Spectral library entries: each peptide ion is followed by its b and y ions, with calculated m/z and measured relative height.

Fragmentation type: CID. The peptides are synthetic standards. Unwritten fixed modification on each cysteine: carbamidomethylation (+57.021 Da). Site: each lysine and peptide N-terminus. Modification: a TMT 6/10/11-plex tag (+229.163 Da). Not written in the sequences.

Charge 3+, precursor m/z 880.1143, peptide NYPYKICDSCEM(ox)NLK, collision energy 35
344.21	9	b1
375.72	1	y4 2+
376.28	17	y1
489.36	8	y2
507.28	15	b2
520.26	1	y6 2+
562.83	12	b5 2+
563.78	5	y7 2+
603.40	7	y3
604.33	3	b3
619.37	16	b6 2+
699.39	10	b7 2+
701.30	2	y9 2+
750.44	7	y4
756.90	100	b8 2+
757.85	76	y10 2+
767.39	5	b4
800.42	12	b9 2+
936.48	4	y11 2+
944.95	14	b11 2+
1018.01	2	y12 2+
1018.47	5	b12 2+
1039.51	3	y6
1066.53	21	y13 2+
1075.49	8	b13 2+
1124.65	2	b5
1126.54	32	y7
1132.03	11	b14 2+
1148.06	9	y14 2+
1237.73	3	b6
1241.57	30	y8
1401.60	4	y9
1512.79	3	b8
1599.82	1	b9

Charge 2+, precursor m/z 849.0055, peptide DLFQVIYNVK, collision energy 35
345.20	35	b1
376.28	45	y1
458.28	36	b2
475.34	25	y2
589.39	42	y3
605.35	44	b3
733.41	85	b4
752.45	100	y4
832.48	87	b5
865.53	81	y5
945.56	82	b6
964.60	47	y6
1092.66	40	y7
1108.62	30	b7
1222.67	27	b8
1239.73	32	y8
1321.74	30	b9
1352.81	21	y9

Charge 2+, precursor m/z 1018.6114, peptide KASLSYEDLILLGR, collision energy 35
345.22	2	y3
458.31	5	y4
546.31	1	y9 2+
571.39	4	y5
587.43	24	b1
619.36	3	b7 2+
658.47	10	b2
676.88	37	b8 2+
684.48	100	y6
733.42	55	b9 2+
745.50	8	b3
789.96	58	b10 2+
799.50	21	y7
846.50	27	b11 2+
858.58	11	b4
903.04	5	b12 2+
928.55	6	y8
931.56	9	b13 2+
945.61	5	b5
1091.61	8	y9
1108.68	4	b6
1178.64	14	y10
1237.72	15	b7
1291.73	9	y11
1352.75	98	b8
1378.76	22	y12
1449.79	34	y13
1465.83	8	b9
1578.91	16	b10
1692.00	8	b11
1805.08	5	b12
1862.10	11	b13

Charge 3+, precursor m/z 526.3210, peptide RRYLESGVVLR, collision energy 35
175.12	32	y1
193.64	1	b1 2+
243.67	1	y4 2+
271.69	12	b2 2+
272.18	3	y5 2+
288.20	5	y2
315.70	1	y6 2+
353.22	6	b3 2+
380.22	3	y7 2+
386.27	5	b1
387.27	10	y3
409.76	8	b4 2+
436.76	3	y8 2+
474.28	68	b5 2+
486.34	13	y4
518.30	7	y9 2+
542.37	1	b2
543.36	13	y5
546.31	12	b7 2+
595.85	32	b8 2+
596.35	35	y10 2+
630.39	40	y6
645.38	91	b9 2+
701.92	100	b10 2+
705.44	1	b3
759.44	9	y7
872.52	5	y8
1035.58	7	y9

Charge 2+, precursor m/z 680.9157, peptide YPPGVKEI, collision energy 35
393.23	52	b1
436.28	9	y6 2+
484.80	49	y7 2+
490.29	3	b2
550.85	7	b6 2+
615.37	19	b7 2+
618.40	6	y3
644.36	1	b4
717.47	1	y4
743.43	2	b5
774.49	9	y5
871.55	12	y6
968.60	100	y7

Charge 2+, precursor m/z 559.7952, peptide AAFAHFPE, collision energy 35
245.11	68	y2
364.21	60	b5 2+
392.18	19	y3
437.74	47	b6 2+
486.27	8	b7 2+
519.31	3	b3
529.24	7	y4
590.35	18	b4
727.41	34	b5
874.48	100	b6

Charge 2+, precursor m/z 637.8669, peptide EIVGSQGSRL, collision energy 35
288.20	2	y2
352.69	1	y7 2+
359.21	41	b1
375.24	1	y3
432.26	6	y4
472.30	39	b2
560.32	8	y5
571.37	43	b3
572.32	100	b9 2+
628.39	48	b4
647.35	7	y6
704.37	34	y7
715.42	13	b5
803.44	39	y8
843.48	18	b6
900.50	12	b7
916.52	39	y9
987.53	11	b8